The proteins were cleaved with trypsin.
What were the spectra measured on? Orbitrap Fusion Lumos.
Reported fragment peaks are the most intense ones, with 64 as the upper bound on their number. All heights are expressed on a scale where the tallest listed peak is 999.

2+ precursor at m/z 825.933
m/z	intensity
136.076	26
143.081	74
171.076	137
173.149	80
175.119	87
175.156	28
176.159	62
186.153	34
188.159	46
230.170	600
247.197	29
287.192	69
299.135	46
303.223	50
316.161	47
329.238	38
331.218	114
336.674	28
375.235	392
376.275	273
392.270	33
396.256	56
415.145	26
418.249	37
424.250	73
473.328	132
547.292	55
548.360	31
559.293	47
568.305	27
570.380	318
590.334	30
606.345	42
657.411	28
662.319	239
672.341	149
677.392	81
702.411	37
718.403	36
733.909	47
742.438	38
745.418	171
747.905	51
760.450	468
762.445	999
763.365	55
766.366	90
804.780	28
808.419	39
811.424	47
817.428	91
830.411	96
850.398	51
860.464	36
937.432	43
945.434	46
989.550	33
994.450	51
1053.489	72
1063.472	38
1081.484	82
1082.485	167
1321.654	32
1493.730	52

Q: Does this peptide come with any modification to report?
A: Yes, record a TMT 6/10/11-plex tag on the N-terminus and a TMT 6/10/11-plex tag on K12.

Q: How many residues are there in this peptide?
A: Number of residues: 12.

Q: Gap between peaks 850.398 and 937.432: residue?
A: Delta = 87.034; match: serine (S) (residue mass 87.032).

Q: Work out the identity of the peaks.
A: tag ion at 230.170, a1 at 303.223, b1 at 331.218, y1 at 376.275, b2 at 418.249, y2 at 473.328, b3 at 547.292, y3 at 570.380, y4 at 657.411, b4 at 662.319, b5 at 763.365, b6 at 850.398, b7 at 937.432, y8 at 989.550, b8 at 994.450, a9 at 1053.489, b9-H2O at 1063.472, b9 at 1081.484

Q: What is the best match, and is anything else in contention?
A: [+229.1629]-TSEDTSSGSPPK[+229.1629] (99%)